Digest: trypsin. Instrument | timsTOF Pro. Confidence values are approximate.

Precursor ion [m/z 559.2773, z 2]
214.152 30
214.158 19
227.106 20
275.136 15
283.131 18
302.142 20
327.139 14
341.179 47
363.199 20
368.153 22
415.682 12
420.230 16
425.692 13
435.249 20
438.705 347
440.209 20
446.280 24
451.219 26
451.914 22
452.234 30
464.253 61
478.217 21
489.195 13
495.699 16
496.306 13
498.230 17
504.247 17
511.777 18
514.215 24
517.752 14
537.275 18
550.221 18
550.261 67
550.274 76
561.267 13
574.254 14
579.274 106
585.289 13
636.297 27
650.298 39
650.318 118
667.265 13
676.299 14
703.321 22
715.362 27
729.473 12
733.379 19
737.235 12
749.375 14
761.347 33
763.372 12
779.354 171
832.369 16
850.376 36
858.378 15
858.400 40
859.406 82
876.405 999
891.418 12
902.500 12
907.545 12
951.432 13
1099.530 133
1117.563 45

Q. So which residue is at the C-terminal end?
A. Arginine [R].

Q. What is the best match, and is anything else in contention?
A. QLPEADTSTR
Confidence in the match: near certain, 99%

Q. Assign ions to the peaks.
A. a2 = 214.158, y3 = 363.199, y8(2+) = 438.705, b4-NH3 = 451.219, internal PEADT = 514.215, precursor-H2O(2+) = 550.274, y5-H2O = 561.267, y5 = 579.274, b6-H2O = 636.297, y7-H2O = 761.347, y7 = 779.354, y8-H2O = 858.400, y8 = 876.405

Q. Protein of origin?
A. D-3-phosphoglycerate dehydrogenase (serA-1, Q57BJ5), residues 118 to 127.

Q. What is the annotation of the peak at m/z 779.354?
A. It is y7 at m/z 779.354: the last 7 residues (EADTSTR), charge 1+.

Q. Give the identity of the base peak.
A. The signal at m/z 876.405 is annotated y8: the last 8 residues (PEADTSTR), charge 1+.